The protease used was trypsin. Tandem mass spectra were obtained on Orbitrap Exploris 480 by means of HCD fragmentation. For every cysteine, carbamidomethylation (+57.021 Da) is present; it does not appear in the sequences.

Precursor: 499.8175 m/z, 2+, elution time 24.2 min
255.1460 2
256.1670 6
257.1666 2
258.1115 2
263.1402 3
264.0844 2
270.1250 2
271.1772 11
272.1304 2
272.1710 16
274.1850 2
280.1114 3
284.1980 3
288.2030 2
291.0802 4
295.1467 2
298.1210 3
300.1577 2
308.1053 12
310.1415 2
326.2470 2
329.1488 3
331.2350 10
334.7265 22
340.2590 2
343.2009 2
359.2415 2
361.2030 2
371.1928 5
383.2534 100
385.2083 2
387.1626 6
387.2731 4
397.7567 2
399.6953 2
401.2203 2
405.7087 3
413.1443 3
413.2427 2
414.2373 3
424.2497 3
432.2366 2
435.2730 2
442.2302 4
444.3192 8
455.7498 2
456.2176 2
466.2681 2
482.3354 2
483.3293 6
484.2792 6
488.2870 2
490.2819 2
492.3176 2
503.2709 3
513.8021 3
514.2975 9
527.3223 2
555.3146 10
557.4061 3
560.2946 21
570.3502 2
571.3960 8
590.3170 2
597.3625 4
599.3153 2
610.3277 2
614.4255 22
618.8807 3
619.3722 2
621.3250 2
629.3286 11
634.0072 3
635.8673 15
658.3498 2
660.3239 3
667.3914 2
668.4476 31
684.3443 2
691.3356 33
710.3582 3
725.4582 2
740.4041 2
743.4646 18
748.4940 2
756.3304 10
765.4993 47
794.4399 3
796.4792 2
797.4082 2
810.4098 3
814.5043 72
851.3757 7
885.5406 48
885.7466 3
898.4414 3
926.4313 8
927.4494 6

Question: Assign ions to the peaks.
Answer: 256.1670 = b(3); 284.1980 = internal-GII; 300.1577 = internal-EGI; 329.1488 = internal-AAEG; 331.2350 = y(3); 340.2590 = internal-IIL; 371.1928 = internal-AEGI; 385.2083 = b(4); 413.2427 = internal-EGII; 414.2373 = a(5); 442.2302 = b(5); 444.3192 = y(4); 527.3223 = a(6); 555.3146 = b(6); 557.4061 = y(5); 614.4255 = y(6); 725.4582 = y(7)-H2O; 743.4646 = y(7); 814.5043 = y(8); 885.5406 = y(9)

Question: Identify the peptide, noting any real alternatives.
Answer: IAAEGIILAK
Conf.: almost certain
Another precursor seems to contribute: FCMGAAWR (2+, m/z 499.72): 308.1053 = b(2); 432.2366 = y(3); 503.2709 = y(4); 560.2946 = y(5); 691.3356 = y(6)